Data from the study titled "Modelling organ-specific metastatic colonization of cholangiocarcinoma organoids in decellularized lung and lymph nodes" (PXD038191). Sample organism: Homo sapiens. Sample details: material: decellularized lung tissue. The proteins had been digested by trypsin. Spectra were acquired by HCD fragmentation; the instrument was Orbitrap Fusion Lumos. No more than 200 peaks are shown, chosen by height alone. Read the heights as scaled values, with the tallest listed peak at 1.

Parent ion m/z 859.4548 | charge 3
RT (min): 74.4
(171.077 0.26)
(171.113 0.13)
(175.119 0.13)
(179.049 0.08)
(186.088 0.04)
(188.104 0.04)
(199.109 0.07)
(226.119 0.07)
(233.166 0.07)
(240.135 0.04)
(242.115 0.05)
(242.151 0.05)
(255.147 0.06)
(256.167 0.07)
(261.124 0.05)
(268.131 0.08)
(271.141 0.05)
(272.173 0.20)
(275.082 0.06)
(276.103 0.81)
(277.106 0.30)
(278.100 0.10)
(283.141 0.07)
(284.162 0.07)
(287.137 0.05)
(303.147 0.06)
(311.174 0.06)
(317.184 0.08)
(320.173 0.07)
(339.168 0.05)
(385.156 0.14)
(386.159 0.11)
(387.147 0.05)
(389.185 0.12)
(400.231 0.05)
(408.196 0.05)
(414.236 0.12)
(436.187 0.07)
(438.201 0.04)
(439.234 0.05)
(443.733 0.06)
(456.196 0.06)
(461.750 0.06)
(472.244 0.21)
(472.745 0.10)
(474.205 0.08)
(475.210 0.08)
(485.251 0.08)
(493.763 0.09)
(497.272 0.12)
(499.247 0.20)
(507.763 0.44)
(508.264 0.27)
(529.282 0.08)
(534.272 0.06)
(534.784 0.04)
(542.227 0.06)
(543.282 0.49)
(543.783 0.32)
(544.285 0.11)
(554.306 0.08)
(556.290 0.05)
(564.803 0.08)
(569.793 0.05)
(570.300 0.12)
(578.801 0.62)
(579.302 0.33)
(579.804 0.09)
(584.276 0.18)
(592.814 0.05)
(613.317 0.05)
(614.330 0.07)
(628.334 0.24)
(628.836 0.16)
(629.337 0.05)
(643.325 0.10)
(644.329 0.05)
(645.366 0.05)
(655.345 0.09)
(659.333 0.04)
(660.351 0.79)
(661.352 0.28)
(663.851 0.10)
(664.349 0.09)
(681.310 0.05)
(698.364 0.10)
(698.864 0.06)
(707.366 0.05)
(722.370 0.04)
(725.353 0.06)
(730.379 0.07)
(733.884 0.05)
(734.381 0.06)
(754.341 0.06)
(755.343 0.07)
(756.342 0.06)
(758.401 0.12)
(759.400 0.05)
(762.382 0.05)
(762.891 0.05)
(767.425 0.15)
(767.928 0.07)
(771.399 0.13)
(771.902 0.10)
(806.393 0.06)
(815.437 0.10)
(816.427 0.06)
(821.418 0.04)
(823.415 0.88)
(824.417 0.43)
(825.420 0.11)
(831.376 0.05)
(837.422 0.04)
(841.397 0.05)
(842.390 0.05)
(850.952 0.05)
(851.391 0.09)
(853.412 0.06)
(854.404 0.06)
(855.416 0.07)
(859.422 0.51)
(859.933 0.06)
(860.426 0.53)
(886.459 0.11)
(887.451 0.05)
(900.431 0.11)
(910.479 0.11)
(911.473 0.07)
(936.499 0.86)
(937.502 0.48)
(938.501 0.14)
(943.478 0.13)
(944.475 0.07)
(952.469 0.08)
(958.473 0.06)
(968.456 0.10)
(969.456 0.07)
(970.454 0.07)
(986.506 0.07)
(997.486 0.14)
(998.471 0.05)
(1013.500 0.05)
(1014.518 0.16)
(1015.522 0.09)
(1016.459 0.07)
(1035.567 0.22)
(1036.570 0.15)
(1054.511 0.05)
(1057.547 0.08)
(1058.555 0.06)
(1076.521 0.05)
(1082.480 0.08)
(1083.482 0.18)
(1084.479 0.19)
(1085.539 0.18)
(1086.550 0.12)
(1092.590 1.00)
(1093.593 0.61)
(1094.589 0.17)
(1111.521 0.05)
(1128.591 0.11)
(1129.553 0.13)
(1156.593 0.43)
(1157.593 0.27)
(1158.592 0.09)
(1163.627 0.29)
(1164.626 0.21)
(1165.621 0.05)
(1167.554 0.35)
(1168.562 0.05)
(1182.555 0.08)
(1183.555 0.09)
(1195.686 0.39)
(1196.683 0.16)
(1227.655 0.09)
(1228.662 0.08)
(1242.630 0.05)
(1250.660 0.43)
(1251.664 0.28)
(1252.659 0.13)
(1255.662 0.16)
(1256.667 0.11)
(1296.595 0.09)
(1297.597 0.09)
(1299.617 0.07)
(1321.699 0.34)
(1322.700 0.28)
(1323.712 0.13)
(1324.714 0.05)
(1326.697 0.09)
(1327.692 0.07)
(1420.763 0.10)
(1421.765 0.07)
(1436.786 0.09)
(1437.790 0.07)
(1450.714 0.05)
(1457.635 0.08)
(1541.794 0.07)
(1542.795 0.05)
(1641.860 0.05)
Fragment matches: 175.119 -> y1; 272.173 -> y2; 400.231 -> y3; 660.351 -> y5; 823.415 -> y6; 936.499 -> y7; 1035.567 -> y8; 1092.590 -> y9; 1163.627 -> y10; 1250.660 -> y11; 1321.699 -> y12; 1420.763 -> y13; 320.173 -> b2; 659.333 -> b7; 758.401 -> b8; 886.459 -> b10; 443.733 -> b10++; 943.478 -> b11; 472.244 -> b11++; 1014.518 -> b12; 507.763 -> b12++; 543.282 -> b13++; 1156.593 -> b14; 578.801 -> b14++; 1255.662 -> b15; 628.334 -> b15++; 1326.697 -> b16; 663.851 -> b16++; 707.366 -> b17++; 1541.794 -> b19; 771.399 -> b19++; 255.147 -> y2-NH3; 643.325 -> y5-NH3; 806.393 -> y6-NH3; 303.147 -> b2-NH3; 997.486 -> b12-NH3; 499.247 -> b12-NH3++; 534.272 -> b13-H2O++; 569.793 -> b14-H2O++; 655.345 -> b16-NH3++; 698.364 -> b17-H2O++; 733.884 -> b18-H2O++; 734.381 -> b18-NH3++; 762.891 -> b19-NH3++; 1128.591 -> a14; 171.113 -> AV internal; 186.088 -> AGG internal; 226.119 -> QP internal; 242.151 -> AAV internal; 261.124 -> YP internal; 271.141 -> GGGV internal; 283.141 -> PAGG internal; 287.137 -> ASAG internal; 389.185 -> PYQ internal; 439.234 -> PAGGGV internal; 472.745 -> b11++ isotope; 508.264 -> b12++ isotope; 543.783 -> b13++ isotope; 544.285 -> b13++ 2nd isotope; 579.302 -> b14++ isotope; 579.804 -> b14++ 2nd isotope; 628.836 -> b15++ isotope; 629.337 -> b15++ 2nd isotope; 644.329 -> y5-NH3 isotope; 661.352 -> y5 isotope; 664.349 -> b16++ isotope; 698.864 -> b17-H2O++ isotope; 759.400 -> b8 isotope; 771.902 -> b19++ isotope; 824.417 -> y6 isotope; 825.420 -> y6 2nd isotope; 937.502 -> y7 isotope; 938.501 -> y7 2nd isotope; 944.475 -> b11 isotope; 1015.522 -> b12 isotope; 1036.570 -> y8 isotope; 1093.593 -> y9 isotope; 1094.589 -> y9 2nd isotope; 1157.593 -> b14 isotope; 1158.592 -> b14 2nd isotope; 1164.626 -> y10 isotope; 1165.621 -> y10 2nd isotope; 1251.664 -> y11 isotope; 1252.659 -> y11 2nd isotope; 1256.667 -> b15 isotope; 1322.700 -> y12 isotope; 1323.712 -> y12 2nd isotope; 1324.714 -> y12 3rd isotope; 1327.692 -> b16 isotope; 1421.765 -> y13 isotope; 1542.795 -> b19 isotope
Sequences that fit:
* YRPAGGGVGAGAAAVASAGVIYPYQPR: firm
Calculated mass: 2575.3296 Da
Precursor error: +5.0 ppm
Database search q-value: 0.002
Source protein: Lysyl oxidase homolog 1 (LOXL1, Q08397)
Protein's organism: Homo sapiens
Neutral mass: 2575.343 Da
Residues the ladder does not order: Y1-R2, P3-G7, G9-A10, P23-Y24